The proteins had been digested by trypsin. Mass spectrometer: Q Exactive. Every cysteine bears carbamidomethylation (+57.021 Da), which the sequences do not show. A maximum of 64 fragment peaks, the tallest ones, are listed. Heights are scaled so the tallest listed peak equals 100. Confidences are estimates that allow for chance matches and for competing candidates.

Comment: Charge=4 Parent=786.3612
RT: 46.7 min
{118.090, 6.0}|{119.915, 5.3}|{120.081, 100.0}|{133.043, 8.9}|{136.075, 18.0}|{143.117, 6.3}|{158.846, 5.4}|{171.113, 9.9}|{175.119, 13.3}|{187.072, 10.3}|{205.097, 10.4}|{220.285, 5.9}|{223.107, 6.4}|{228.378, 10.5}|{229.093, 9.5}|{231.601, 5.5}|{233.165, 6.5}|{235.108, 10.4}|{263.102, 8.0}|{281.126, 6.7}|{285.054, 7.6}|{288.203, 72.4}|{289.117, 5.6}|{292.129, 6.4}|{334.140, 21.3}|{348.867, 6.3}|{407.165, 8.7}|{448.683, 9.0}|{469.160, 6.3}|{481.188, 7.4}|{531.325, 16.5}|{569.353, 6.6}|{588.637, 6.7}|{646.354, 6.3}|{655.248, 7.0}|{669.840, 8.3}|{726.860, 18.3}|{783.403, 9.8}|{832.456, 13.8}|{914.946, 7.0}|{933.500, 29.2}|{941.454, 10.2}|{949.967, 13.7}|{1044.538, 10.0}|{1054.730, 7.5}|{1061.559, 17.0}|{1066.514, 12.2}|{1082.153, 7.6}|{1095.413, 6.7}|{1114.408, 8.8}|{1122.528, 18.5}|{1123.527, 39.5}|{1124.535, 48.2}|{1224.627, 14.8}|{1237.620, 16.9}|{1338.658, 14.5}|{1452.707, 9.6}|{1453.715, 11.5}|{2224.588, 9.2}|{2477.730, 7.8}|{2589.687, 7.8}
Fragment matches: immonium F 120.081, immonium C(cam) 133.043, immonium Y 136.075, int GI-28 143.117, int GI 171.113, y1 175.119, int AD 187.072, b2 205.097, int NN 229.093, int DF-28 235.108, int DF 263.102, y2 288.203, b3 292.129, int ADF 334.140, y4 531.325, y5 646.354, y11^2+ 669.840, y12^2+ 726.860, y13^2+ 783.403, y7 832.456, y8 933.500, y16-17^2+ 941.454, y16^2+ 949.967, y9-17 1044.538, y9 1061.559, y10 1224.627, y11 1338.658, y12 1452.707, y12 13C 1453.715
Potential peptides:
#1 FGSYCPTTCGIADFLNNYQTSVDKDLR [0.99]
Modified residues: only the fixed ones | Calculated monoisotopic mass: 3141.4172 Da | Matched intensity: 61% | Bonds covered: 14 of 26 | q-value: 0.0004 | Measured neutral mass: 3141.416 Da